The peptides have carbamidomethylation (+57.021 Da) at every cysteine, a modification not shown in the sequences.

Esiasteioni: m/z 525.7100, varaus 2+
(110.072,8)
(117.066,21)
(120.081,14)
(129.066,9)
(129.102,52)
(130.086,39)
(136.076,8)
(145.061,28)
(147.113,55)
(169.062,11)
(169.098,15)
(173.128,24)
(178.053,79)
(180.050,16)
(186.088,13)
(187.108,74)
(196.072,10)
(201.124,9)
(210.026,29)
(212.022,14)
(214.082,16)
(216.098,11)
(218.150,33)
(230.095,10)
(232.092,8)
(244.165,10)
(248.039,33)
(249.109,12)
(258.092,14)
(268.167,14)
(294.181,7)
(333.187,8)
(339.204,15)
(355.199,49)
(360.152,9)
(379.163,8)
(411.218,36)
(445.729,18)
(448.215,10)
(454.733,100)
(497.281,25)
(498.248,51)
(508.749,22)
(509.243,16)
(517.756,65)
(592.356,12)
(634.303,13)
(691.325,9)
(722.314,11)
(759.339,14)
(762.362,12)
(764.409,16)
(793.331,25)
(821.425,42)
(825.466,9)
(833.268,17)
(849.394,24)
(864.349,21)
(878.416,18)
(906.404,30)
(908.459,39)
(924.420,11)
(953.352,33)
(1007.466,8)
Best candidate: PCCNWDAK
Estimated probability: 95%
PTMs: only the fixed ones | Monoisotopic mass: 1049.4059 Da | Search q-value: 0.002 | From protein: Helicase MOV-10 (MOV10, Q9HCE1) | Residues: 594-601 | Species: Homo sapiens | Measured neutral mass: 1049.405 Da | Order not shown by the fragments: C3-D6
Fragment assignments: 129.102 [y1-H2O], 130.086 [y1-NH3], 147.113 [y1], 201.124 [y2-NH3], 218.150 [y2], 230.095 [a2], 258.092 [b2], 793.331 [y6], 833.268 [b6], 953.352 [y7]

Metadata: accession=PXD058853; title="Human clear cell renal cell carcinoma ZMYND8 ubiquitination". The biological material was derived from Homo sapiens. Sample details: strain: HEK293T; material: cell lysate immunoprecipitate; genotype: overexpression of tagged ZMYND8, ubiquitin and SPOP. Enzyme: trypsin. MS/MS acquired on LTQ Orbitrap Elite. Processing: isotope clusters collapsed and converted to charge 1; other peaks left as measured.